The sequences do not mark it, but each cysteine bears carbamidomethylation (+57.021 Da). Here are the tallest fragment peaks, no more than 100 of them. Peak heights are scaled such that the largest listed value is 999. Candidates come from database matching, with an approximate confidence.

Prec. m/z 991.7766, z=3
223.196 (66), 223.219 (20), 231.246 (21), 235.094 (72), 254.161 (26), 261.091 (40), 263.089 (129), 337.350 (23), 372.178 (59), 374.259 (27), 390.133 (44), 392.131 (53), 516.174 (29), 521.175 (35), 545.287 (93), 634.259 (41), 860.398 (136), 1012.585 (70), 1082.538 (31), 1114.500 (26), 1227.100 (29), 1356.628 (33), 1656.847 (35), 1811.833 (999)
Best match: MMEELLWNDPRPLEDEDWEPSWR
How sure: strong, 90%
Precursor error: -1.0 ppm; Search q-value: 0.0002; Taxon: Nitrososphaera viennensis; Observed mass: 2972.308 Da; Order taken from the database: L6-D9, P10-D17, W18-E19, P20-R23
Ion assignments:
m/z 235.094: a_2
m/z 254.161: internal-PR
m/z 261.091: internal-ME
m/z 263.089: b_2
m/z 372.178: internal-EEL
m/z 390.133: internal-MEE
m/z 392.131: b_3
m/z 521.175: b_4
m/z 545.287: y_4
m/z 634.259: b_5
m/z 860.398: y_6
m/z 1227.100: y_19^2
m/z 1811.833: y_14

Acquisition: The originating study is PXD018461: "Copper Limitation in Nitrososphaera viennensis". Species: Nitrososphaera viennensis EN76. Conditions of this sample: strain: EN76; material: cells; treatment: copper limitation (TETA chelator); time: 13 days; extract: TRIzol protein extract. The digesting enzyme was trypsin. Measurements were performed with Q Exactive Plus as the instrument. Multiply charged fragments may be listed at their singly charged m/z, since the data were charge-deconvoluted.